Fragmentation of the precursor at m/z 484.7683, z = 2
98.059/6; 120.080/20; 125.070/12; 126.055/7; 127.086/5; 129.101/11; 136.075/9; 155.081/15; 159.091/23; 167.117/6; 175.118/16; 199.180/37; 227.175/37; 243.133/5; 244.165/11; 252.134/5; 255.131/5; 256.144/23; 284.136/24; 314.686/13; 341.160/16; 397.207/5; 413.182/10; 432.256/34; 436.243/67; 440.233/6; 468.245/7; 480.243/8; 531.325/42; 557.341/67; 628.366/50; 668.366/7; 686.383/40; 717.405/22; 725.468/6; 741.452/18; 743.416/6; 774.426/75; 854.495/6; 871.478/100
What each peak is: 175.118 = y1; 432.256 = y4; 531.325 = y5; 717.405 = y6; 774.426 = y7; 871.478 = y8; 436.243 = y8^2; 252.134 = b3; 167.117 = a2; 127.086 = int(PG-CO); 155.081 = int(PG); 341.160 = int(PGW); 159.091 = W immonium
What it could be: {"PPGWVSLGR": 0.99}
Mods: none
Elemental formula: C45H69N13O11
Error: -2.0 ppm
Matched intensity: 48%
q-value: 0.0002
From protein: Tripeptidyl-peptidase 1 (TPP1, O14773)
Position in protein: 32-40
Taxon: Homo sapiens
Termini: one end was not made by the enzyme
Order not shown by the fragments: S6-G8

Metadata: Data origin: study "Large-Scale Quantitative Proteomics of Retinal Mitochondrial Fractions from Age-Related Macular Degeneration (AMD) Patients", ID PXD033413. Sample source (organism): Homo sapiens. Cleavage enzyme: trypsin. Mass spectrometer: Orbitrap Fusion Lumos.